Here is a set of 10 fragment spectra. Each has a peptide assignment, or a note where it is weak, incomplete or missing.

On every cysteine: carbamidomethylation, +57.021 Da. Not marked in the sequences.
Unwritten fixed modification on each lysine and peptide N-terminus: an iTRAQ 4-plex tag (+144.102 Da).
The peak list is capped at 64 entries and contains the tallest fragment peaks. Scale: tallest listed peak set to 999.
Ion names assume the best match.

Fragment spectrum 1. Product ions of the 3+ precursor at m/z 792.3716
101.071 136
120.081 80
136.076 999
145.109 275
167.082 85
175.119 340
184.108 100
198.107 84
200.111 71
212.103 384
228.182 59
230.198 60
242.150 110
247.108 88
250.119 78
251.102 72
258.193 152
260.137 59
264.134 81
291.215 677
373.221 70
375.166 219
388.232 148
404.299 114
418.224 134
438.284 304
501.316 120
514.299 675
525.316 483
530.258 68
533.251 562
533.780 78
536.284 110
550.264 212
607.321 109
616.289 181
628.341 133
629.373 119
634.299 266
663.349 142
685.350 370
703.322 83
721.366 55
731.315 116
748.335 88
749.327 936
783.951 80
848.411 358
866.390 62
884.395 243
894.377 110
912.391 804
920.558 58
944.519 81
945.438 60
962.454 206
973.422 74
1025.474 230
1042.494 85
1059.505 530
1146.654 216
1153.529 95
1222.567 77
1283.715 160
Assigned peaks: {"291.22": "y(1) +K", "438.28": "y(2) +F", "525.32": "y(3) +S", "685.35": "y(4) +C", "848.41": "y(5) +Y", "962.45": "y(6) +N", "1059.51": "y(7) +P", "530.26": "y(7)++", "1222.57": "y(8) +Y", "258.19": "b(1) +I", "418.22": "b(2) +C", "533.25": "b(3) +D", "634.30": "b(4) +T", "749.33": "b(5) +N[Deamidated]", "912.39": "b(6) +Y", "1025.47": "b(7) +I", "1153.53": "b(8) +Q", "616.29": "b(4)-H2O", "731.32": "b(5)-H2O", "894.38": "b(6)-H2O", "230.20": "a(1)", "884.40": "a(6)", "184.11": "int. PN-CO", "212.10": "int. PN", "242.15": "int. IQ", "375.17": "int. YPN", "101.07": "immonium Q", "120.08": "immonium F", "136.08": "immonium Y", "145.11": "tag ion"}
Best match: ICDTN[Deamidated]YIQYPNYCSFK
Reliability: 0.99
Calculated mass: 2374.0853 Da | Cleavages seen: 15 of 15 | Species: Mus musculus

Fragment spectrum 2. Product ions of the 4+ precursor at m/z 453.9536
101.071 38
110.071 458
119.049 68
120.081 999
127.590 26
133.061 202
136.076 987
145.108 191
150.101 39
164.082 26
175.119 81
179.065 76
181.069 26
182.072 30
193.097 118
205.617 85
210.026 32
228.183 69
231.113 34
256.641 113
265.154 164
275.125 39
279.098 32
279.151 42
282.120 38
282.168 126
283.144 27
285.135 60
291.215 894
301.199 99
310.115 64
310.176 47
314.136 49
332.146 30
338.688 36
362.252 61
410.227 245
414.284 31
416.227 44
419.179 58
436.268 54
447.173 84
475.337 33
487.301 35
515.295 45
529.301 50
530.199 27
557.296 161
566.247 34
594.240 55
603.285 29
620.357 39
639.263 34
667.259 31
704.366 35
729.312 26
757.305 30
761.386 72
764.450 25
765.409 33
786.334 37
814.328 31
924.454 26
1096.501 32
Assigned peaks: {"133.06": "y(1) +N", "282.17": "b(1) +H", "410.23": "b(2) +Q", "205.62": "b(2)++", "557.30": "b(3) +F", "279.15": "b(3)++", "704.37": "b(4) +F", "761.39": "b(5) +G", "924.45": "b(6) +Y", "1096.50": "b(8) +N[Deamidated]G", "279.10": "y(2)-NH3", "282.12": "y(4)-NH3++", "757.31": "y(6)-NH3", "529.30": "a(3)", "275.13": "int. HH", "285.14": "int. HF", "310.12": "int. N[Deamidated]GH", "332.15": "int. GHH", "447.17": "int. N[Deamidated]GHH", "101.07": "immonium Q", "110.07": "immonium H", "120.08": "immonium F", "136.08": "immonium Y", "145.11": "tag ion"}
Best match: HQFFGYN[Deamidated]GHHFYN
Reliability: 0.98
Calculated mass: 1811.7926 Da | Cleavages seen: 8 of 12 | Species: Mus musculus

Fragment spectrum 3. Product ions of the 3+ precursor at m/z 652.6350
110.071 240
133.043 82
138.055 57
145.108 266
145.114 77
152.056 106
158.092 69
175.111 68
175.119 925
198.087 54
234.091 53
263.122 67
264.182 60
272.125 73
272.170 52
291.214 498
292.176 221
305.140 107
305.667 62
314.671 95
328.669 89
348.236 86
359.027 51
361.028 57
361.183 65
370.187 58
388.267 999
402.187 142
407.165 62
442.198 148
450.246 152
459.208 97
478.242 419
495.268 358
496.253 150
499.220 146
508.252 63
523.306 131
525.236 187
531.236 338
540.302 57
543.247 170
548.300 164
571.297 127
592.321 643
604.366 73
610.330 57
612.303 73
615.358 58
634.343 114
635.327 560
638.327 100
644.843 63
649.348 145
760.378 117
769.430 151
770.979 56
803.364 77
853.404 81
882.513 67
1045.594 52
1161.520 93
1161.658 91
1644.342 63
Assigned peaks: {"291.21": "y(1) +K", "388.27": "y(2) +P", "548.30": "y(3) +C", "649.35": "y(4) +T", "305.14": "b(1) +C", "442.20": "b(2) +H", "543.25": "b(3) +T", "272.13": "b(3)++", "328.67": "b(4)++ +I", "803.36": "b(5) +M[Oxidation]", "402.19": "b(5)++", "459.21": "b(6)++ +N", "760.38": "y(5)-NH3", "525.24": "b(3)-H2O", "263.12": "b(3)-H2O++", "638.33": "b(4)-H2O", "110.07": "immonium H", "133.04": "immonium C(cam)", "145.11": "tag ion"}
Best match: CHTIM[Oxidation]NCTQTCPK as its M+1 isotope
Reliability: 0.99
Calculated mass: 1953.8773 Da | Cleavages seen: 10 of 12 | Species: Mus musculus

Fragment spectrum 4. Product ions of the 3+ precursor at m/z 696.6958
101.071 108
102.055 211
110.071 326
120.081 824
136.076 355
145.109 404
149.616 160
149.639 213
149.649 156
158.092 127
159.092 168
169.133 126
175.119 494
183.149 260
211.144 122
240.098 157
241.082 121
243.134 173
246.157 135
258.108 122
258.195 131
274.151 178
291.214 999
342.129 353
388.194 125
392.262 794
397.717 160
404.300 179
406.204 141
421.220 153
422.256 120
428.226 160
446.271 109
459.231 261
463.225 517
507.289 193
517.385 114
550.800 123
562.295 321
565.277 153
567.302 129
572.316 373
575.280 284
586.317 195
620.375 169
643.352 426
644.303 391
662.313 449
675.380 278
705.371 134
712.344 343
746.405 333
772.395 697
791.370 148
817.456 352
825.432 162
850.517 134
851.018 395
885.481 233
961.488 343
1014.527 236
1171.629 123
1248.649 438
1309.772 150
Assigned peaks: {"175.12": "y(1) +R", "446.27": "y(4) +IAS", "705.37": "y(6) +CV", "961.49": "y(9) +GAQ", "565.28": "b(4)", "712.34": "b(5) +F", "825.43": "b(6) +L", "158.09": "y(1)-NH3", "101.07": "immonium Q", "120.08": "immonium F", "145.11": "tag ion"}
Best match: AM[Oxidation]TTFLSTLGAQCVIASR as its M+1 isotope
Reliability: 0.80
Other possibilities: none of these 0.20

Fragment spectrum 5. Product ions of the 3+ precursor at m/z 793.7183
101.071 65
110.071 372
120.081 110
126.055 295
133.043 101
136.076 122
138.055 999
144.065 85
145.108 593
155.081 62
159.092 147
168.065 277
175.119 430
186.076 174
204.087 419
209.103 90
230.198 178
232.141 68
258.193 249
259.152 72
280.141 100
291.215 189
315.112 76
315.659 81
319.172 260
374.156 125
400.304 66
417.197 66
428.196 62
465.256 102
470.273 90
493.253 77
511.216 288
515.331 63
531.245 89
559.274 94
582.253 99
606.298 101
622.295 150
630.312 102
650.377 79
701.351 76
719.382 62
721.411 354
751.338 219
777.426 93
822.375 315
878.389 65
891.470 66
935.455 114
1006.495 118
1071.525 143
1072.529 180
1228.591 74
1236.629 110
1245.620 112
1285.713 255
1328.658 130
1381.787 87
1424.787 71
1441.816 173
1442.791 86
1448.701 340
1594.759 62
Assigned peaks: {"175.12": "y(1) +R", "319.17": "y(3) +GS", "1071.53": "y(10)", "559.27": "b(3) +YNH", "280.14": "b(3)++", "630.31": "b(4) +A", "315.66": "b(4)++", "701.35": "b(5) +A", "101.07": "immonium Q", "110.07": "immonium H", "120.08": "immonium F", "133.04": "immonium C(cam)", "136.08": "immonium Y", "145.11": "tag ion", "1072.53": "y(10) iso1"}
Best match: YNHAACFGLQPGCLLPDGSR as its M+2 isotope
Reliability: 0.70
Other possibilities: none of these 0.30

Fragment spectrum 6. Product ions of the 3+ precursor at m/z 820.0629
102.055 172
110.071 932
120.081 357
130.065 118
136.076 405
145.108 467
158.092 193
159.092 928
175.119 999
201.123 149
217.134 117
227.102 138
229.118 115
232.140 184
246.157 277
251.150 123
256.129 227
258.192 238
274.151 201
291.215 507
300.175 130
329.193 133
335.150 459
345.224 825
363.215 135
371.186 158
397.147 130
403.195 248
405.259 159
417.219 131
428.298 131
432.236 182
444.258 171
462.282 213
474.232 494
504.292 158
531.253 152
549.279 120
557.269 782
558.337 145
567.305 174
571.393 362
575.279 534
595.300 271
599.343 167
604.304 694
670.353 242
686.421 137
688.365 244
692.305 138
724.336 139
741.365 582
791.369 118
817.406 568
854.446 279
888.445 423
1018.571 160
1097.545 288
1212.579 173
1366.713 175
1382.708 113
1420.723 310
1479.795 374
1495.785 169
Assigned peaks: {"175.12": "y(1) +R", "232.14": "y(2) +G", "345.22": "y(3) +I", "604.30": "y(6) +SGD", "741.37": "y(7) +H", "371.19": "y(7)++", "854.45": "y(8) +L", "1097.55": "y(10) +GW", "549.28": "y(10)++", "1212.58": "y(11) +N[Deamidated]", "274.15": "b(1) +E", "403.20": "b(2) +E", "474.23": "b(3) +A", "575.28": "b(4) +T", "688.37": "b(5) +L", "817.41": "b(6) +E", "888.45": "b(7) +A", "158.09": "y(1)-NH3", "724.34": "y(7)-NH3", "557.27": "b(4)-H2O", "670.35": "b(5)-H2O", "246.16": "a(1)", "201.12": "int. LD-CO", "229.12": "int. LD", "251.15": "int. LH", "397.15": "int. HSGD", "102.06": "immonium E", "110.07": "immonium H", "159.09": "immonium W", "145.11": "tag ion"}
Best match: EEATLEALDEN[Deamidated]GWLHSGDIGR as its M+1 isotope
Reliability: 0.90
Calculated mass: 2456.1577 Da | Cleavages seen: 15 of 20 | Species: Mus musculus

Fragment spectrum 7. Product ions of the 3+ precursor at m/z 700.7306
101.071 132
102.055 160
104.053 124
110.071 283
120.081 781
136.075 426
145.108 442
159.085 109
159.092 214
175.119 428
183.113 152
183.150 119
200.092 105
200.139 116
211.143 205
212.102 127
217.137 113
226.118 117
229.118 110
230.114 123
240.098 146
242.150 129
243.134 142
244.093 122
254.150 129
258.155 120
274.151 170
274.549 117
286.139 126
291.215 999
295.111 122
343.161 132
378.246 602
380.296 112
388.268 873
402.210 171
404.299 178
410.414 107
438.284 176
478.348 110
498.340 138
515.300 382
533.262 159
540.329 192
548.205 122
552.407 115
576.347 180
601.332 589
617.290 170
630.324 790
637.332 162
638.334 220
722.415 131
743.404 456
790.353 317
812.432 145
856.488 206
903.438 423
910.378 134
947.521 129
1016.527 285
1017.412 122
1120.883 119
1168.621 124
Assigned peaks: {"291.22": "y(1) +K", "378.25": "y(2) +S", "258.16": "y(3)++ +H", "515.30": "b(3) +QLE", "630.32": "b(4) +D", "790.35": "b(5) +C", "903.44": "b(6) +L", "1016.53": "b(7) +I", "101.07": "immonium Q", "102.06": "immonium E", "110.07": "immonium H", "145.11": "tag ion"}
Best match: QLEDCLILQTLLHSK as its M+1 isotope
Reliability: 0.98
Calculated mass: 2098.1700 Da | Cleavages seen: 8 of 14 | Species: Mus musculus

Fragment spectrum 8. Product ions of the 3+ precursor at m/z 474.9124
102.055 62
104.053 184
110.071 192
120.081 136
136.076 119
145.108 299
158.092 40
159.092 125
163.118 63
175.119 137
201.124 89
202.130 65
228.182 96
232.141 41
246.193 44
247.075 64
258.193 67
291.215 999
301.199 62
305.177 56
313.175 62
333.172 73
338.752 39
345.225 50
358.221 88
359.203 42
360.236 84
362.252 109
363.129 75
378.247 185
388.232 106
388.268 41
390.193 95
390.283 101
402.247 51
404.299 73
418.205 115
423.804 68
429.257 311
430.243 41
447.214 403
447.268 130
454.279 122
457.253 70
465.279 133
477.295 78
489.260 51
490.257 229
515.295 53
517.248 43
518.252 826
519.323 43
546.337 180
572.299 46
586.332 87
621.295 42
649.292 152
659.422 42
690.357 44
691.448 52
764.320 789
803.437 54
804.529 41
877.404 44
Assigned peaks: {"291.22": "y(1) +K", "378.25": "y(2) +S", "447.27": "y(3) +S[Dehydrated]", "546.34": "y(4) +V", "659.42": "y(5) +L", "202.13": "b(1) +G", "333.17": "b(2) +M", "390.19": "b(3) +G", "447.21": "b(4) +G", "518.25": "b(5) +A", "649.29": "b(6) +M", "764.32": "b(7) +D", "877.40": "b(8) +L", "360.24": "y(2)-H2O", "429.26": "y(3)-H2O", "430.24": "y(3)-NH3", "305.18": "a(2)", "490.26": "a(5)", "621.30": "a(6)", "247.08": "int. MD", "104.05": "immonium M", "145.11": "tag ion"}
Best match: GMGGAMDLVS[Dehydrated]SK
Reliability: 0.80
Other possibilities: GMGGAMDLVSS[Dehydrated]K 0.10

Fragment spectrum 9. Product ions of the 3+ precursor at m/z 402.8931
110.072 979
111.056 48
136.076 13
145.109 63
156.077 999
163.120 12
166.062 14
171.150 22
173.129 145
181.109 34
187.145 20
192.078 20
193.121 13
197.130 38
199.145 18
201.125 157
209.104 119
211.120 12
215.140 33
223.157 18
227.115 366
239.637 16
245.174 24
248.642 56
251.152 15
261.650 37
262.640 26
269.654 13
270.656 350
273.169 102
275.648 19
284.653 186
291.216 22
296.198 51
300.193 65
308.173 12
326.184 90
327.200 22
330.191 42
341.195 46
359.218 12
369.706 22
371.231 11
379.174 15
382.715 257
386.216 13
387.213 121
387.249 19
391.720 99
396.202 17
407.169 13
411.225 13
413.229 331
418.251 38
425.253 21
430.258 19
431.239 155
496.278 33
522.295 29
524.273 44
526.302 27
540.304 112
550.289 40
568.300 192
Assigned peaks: {"156.08": "y(1) +H", "227.12": "y(2) +A", "326.18": "y(3) +V", "425.25": "y(4) +V", "526.30": "y(5) +T", "273.17": "b(1) +Q", "330.19": "b(2) +G", "431.24": "b(3) +T", "568.30": "b(4) +H", "284.65": "b(4)++", "341.20": "b(5)++ +I", "391.72": "b(6)++ +T", "209.10": "y(2)-H2O", "308.17": "y(3)-H2O", "413.23": "b(3)-H2O", "550.29": "b(4)-H2O", "275.65": "b(4)-H2O++", "382.72": "b(6)-H2O++", "245.17": "a(1)", "540.30": "a(4)", "171.15": "int. VV-CO", "173.13": "int. TV-CO", "187.15": "int. IT-CO", "197.13": "int. IT-H2O", "199.15": "int. VV", "201.13": "int. TV", "215.14": "int. IT", "223.16": "int. HI-CO", "251.15": "int. HI", "300.19": "int. TVV", "371.23": "int. TVVA", "110.07": "immonium H", "145.11": "tag ion"}
Best match: QGTHITVVAH
Reliability: 0.99
Calculated mass: 1205.6639 Da | Cleavages seen: 9 of 9 | Species: Mus musculus | Cleavage: one end was not made by the enzyme

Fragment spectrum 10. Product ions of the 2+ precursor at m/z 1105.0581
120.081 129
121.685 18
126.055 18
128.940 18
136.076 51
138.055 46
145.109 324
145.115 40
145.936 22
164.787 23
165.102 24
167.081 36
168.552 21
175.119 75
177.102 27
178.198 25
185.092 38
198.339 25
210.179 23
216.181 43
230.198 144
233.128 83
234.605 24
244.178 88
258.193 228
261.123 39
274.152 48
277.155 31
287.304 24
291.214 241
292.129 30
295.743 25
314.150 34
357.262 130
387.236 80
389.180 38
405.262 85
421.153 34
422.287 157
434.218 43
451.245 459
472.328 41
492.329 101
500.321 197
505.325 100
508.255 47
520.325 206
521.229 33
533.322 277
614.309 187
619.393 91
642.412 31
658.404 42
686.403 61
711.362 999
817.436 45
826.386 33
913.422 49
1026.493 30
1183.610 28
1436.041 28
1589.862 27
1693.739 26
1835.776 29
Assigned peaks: {"291.21": "y(1) +K", "451.25": "y(2) +C", "614.31": "y(3) +Y", "711.36": "y(4) +P", "826.39": "y(5) +D", "913.42": "y(6) +S", "1026.49": "y(7) +L", "258.19": "b(1) +L", "405.26": "b(2) +F", "533.32": "b(3) +Q", "434.22": "y(2)-NH3", "230.20": "a(1)", "505.33": "a(3)", "167.08": "int. PS-H2O", "185.09": "int. PS", "233.13": "int. PY-CO", "261.12": "int. PY", "292.13": "int. SFG", "389.18": "int. PSFG", "421.15": "int. PYC", "120.08": "immonium F", "136.08": "immonium Y", "145.11": "tag ion"}
Best match: LFQPSFGFNLSDPYCK as its M+1 isotope
Reliability: 0.98
Calculated mass: 2207.0965 Da | Cleavages seen: 10 of 15 | Species: Mus musculus

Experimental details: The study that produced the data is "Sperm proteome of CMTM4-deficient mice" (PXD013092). Sample from Mus musculus. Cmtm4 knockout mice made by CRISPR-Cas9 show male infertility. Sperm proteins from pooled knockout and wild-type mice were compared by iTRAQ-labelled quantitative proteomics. Recorded for this sample: material: sperm; itraq mix: Cmtm4 knockout and wild type. Proteins were digested with trypsin. Data were collected on Q Exactive.